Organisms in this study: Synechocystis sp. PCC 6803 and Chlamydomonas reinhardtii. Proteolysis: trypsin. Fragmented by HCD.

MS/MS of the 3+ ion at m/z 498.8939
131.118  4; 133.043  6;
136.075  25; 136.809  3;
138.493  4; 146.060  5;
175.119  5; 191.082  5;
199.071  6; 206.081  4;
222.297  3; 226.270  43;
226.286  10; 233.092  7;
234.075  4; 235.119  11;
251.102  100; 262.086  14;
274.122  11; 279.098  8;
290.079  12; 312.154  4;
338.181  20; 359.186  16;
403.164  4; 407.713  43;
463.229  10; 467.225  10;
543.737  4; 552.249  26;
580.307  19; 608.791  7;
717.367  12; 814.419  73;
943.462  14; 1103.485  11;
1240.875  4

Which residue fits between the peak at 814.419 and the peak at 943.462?
The gap is 129.043, which matches glutamate (E), residue mass 129.043.

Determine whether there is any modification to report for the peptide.
Yes, as follows: carbamidomethylation on C4.

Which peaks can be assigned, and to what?
y(1) at 175.119; y(2) at 338.181; y(3) at 467.225; y(4) at 580.307; y(5) at 717.367; y(5)²⁺ at 359.186; y(6) at 814.419; y(6)²⁺ at 407.713; y(7) at 943.462; y(8) at 1103.485; y(8)²⁺ at 552.249; y(9)²⁺ at 608.791; b(2) at 279.098; y(7)-H2O²⁺ at 463.229; y(8)-NH3²⁺ at 543.737; a(2) at 251.102; internal PH at 235.119; internal C[+57.0215]E-CO at 262.086; internal IC[+57.0215] at 274.122; internal C[+57.0215]E at 290.079; internal IC[+57.0215]E at 403.164; imm C(cam) at 133.043; imm Y at 136.075

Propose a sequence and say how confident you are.
DYIC[+57.0215]EPHLEYR
How sure: near certain, 99%
Next best: none in contention

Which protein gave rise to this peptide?
Vacuolar proton pump subunit B (CHLRE_02g076350v5, A8IA45, Chlamydomonas reinhardtii), residues 22 to 32.

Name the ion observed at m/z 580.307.
You are looking at y(4) at m/z 580.307, which corresponds to the last 4 residues (LEYR), charge 1+.

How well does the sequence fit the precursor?
m/z calculated: 498.8942. Resulting error: -0.7 ppm.

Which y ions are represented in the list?
y1, y2, y3, y4, y5, y6, y7, y8 and y9.